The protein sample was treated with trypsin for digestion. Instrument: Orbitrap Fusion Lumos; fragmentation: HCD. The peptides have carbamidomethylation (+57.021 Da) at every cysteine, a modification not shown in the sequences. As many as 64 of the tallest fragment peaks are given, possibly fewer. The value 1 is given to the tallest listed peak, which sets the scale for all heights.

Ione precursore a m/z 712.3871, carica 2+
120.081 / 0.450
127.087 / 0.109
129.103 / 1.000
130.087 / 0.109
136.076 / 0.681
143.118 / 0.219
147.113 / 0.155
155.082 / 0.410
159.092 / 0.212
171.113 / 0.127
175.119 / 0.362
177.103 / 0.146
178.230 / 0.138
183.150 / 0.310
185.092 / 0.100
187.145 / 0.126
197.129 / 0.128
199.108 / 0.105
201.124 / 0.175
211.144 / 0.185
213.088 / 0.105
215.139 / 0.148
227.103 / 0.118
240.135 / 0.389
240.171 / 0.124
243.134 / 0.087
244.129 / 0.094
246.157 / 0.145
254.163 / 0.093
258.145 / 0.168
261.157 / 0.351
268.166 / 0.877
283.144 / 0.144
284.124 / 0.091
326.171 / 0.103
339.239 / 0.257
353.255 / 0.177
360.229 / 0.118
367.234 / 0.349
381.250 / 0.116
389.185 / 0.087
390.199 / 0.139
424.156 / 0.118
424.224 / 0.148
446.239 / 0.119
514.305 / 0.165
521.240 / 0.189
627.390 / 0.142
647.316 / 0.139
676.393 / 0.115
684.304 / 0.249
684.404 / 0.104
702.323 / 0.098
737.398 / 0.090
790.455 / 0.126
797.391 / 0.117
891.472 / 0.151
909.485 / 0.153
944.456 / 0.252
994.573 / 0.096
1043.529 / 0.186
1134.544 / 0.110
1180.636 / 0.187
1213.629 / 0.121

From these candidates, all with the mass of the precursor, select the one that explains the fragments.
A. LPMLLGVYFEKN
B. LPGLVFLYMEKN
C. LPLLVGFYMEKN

B, that is, LPGLVFLYMEKN. Matching the b and y ions to the spectrum gives 4 for A, 12 for B and 6 for C.

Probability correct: 99%
Marked peaks:
mz,ion
120.081,Imm-F
136.076,Imm-Y
183.150,a2
211.144,b2
240.171,a3
244.129,y2-NH3
261.157,y2
268.166,b3
353.255,a4
360.229,int LVF
367.234,int PGLV
381.250,b4
389.185,int MEK
390.199,y3
424.156,int YME
424.224,int FLY
514.305,int PGLVF
521.240,y4
627.390,b6
684.304,y5
797.391,y6
944.456,y7
1043.529,y8
1213.629,y10